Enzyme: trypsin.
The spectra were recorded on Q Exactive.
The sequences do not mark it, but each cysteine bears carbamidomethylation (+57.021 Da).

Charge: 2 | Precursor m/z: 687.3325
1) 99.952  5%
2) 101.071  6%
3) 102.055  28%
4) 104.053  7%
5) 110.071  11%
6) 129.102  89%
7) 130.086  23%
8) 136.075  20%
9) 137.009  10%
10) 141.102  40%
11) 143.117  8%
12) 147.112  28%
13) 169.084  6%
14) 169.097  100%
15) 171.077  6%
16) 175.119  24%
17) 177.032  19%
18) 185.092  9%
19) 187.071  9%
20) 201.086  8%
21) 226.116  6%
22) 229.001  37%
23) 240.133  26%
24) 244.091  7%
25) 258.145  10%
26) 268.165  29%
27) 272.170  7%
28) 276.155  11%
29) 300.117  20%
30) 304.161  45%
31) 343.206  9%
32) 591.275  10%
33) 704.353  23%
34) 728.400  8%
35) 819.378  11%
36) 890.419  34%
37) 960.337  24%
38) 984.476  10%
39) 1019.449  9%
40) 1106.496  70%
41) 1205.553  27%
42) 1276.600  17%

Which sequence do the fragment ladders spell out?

Precursor m/z 687.3325, charge 2+, neutral mass 1372.650 Da.

y-ion ladder, read starting at the C-terminus, from H2O plus a proton (19.018):
y1 175.119: +156.101 = R
y2 304.161: +129.042 = E
y 591.275: +287.114 = perhaps T + W (order unknown)
y 704.353: +113.078 = L/I
y 819.378: +115.025 = D
y 890.419: +71.041 = A
y 1106.496: +216.077 = perhaps D + T, or E + S (order unknown)
y 1205.553: +99.057 = V
y 1276.600: +71.047 = A
Final y -> MH+: 97.06 = P

b ladder, read from the N-terminal end, beginning with a proton (1.007):
b2 169.097: +168.090 = perhaps A + P (order unknown)
b3 268.165: +99.068 = V

Sequence with mass gaps: PAV{216.077}ADL{287.114}ER. Leu and Ile weigh the same, so both are written L.

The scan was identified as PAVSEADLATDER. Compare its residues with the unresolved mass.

Gap 216.077 -> SE (216.075)
Gap 287.114 -> ATD (287.112)
Its calculated mass is 1372.647 Da, and the precursor gives 1372.650.

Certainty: very high, 99%
Labelled peaks:
m/z 175.119: y1
m/z 304.161: y2
m/z 591.275: y5
m/z 704.353: y6
m/z 819.378: y7
m/z 890.419: y8
m/z 1106.496: y10
m/z 1205.553: y11
m/z 1276.600: y12
m/z 169.097: b2
m/z 268.165: b3
m/z 141.102: a2
m/z 187.071: internal AD
m/z 201.086: internal EA
m/z 240.133: internal AVS-18
m/z 258.145: internal AVS
m/z 102.055: Imm-E